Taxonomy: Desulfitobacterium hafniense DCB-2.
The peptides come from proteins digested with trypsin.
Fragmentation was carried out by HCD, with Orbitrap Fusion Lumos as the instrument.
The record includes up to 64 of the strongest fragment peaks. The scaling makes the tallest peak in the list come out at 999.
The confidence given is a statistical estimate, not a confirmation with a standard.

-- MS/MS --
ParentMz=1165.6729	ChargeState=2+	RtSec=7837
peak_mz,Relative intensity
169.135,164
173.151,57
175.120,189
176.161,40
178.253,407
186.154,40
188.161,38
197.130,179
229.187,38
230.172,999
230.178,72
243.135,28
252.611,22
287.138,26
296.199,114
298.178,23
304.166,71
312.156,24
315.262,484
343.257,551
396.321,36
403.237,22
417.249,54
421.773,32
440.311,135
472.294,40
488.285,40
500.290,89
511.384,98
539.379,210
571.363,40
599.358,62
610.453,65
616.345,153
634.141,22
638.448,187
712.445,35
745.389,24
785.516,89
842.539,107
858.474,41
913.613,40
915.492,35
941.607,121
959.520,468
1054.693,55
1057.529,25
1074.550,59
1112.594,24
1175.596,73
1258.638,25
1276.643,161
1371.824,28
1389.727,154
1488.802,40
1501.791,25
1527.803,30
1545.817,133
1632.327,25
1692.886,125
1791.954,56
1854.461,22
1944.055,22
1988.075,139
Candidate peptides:
- [TMT6plex]-LPVVFGVLTTDTIEQAIER (confidence 99%)
PTMs: a TMT 6/10/11-plex tag on the N-terminus; Chemical formula: C103[13C]4H177N24[15N]O32; Theoretical neutral mass: 2329.3096 Da; Mass error: +9.3 ppm; Bond coverage: 18 of 18; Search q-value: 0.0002; Protein: 6,7-dimethyl-8-ribityllumazine synthase (ribH, B8FXB6); Protein positions: 109-127; Taxon: Desulfitobacterium hafniense; Observed mass: 2329.331 Da
What each peak is: 169.135 -> PV-28 internal, 175.120 -> y1, 197.130 -> PV internal, 230.172 -> intact tag, 243.135 -> IE internal, 287.138 -> y2-17, 296.199 -> PVV internal, 304.166 -> y2, 315.262 -> a1, 343.257 -> b1, 403.237 -> VVFG internal, 417.249 -> y3, 440.311 -> b2, 488.285 -> y4, 500.290 -> PVVFG internal, 511.384 -> a3, 539.379 -> b3, 599.358 -> PVVFGV internal, 610.453 -> a4, 616.345 -> y5, 638.448 -> b4, 745.389 -> y6, 785.516 -> b5, 842.539 -> b6, 858.474 -> y7, 913.613 -> a7, 941.607 -> b7, 959.520 -> y8, 1054.693 -> b8, 1057.529 -> y9-17, 1074.550 -> y9, 1175.596 -> y10, 1258.638 -> y11-18, 1276.643 -> y11, 1371.824 -> b11, 1389.727 -> y12, 1488.802 -> y13, 1527.803 -> y14-18, 1545.817 -> y14, 1692.886 -> y15, 1791.954 -> y16, 1988.075 -> y18